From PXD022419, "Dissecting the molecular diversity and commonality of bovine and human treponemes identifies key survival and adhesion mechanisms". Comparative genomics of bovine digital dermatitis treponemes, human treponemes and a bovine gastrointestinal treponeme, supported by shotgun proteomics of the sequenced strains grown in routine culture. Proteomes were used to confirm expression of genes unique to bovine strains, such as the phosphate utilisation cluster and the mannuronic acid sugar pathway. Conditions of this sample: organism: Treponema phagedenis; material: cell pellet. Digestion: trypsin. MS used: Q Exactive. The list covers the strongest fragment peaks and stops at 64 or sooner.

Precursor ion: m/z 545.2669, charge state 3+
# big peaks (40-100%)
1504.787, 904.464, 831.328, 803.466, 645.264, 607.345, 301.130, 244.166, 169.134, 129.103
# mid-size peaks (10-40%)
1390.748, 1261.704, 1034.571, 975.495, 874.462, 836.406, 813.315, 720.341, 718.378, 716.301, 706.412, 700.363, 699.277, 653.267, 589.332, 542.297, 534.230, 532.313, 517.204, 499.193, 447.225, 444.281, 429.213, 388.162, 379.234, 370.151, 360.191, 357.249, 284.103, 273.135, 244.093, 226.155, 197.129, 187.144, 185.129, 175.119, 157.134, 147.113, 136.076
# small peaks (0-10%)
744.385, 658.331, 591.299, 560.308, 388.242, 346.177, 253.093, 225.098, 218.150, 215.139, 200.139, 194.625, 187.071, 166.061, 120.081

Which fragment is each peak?
244.17 -> y2, 803.47 -> y7, 301.13 -> b2, 607.35 -> y5, 831.33 -> b7, 645.26 -> b5, 169.13 -> int PV-CO, 129.10 -> y1-H2O, 706.41 -> y6, 197.13 -> int PV, 447.23 -> int PVYS, 517.20 -> b4, 716.30 -> b6, 136.08 -> imm. Y, 388.16 -> b3, 226.16 -> y2-H2O, 444.28 -> y4, 147.11 -> y1, 589.33 -> y5-H2O, 499.19 -> b4-H2O, 357.25 -> y3, 360.19 -> int PVY, 370.15 -> b3-H2O, 813.32 -> b7-H2O, 273.14 -> a2, 699.28 -> b6-NH3, 225.10 -> int HS, 187.07 -> int AD, 658.33 -> y12-H2O^2+, 560.31 -> int PVYSL

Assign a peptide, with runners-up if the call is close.
YHSEQADPVYSLPK (almost certain)
Probably mixed in: KNENLIFVATDGRR [z=3] - 175.12 -> y1, 388.24 -> y3, 1034.57 -> y9, 1261.70 -> y11, 1390.75 -> y12, 1504.79 -> y13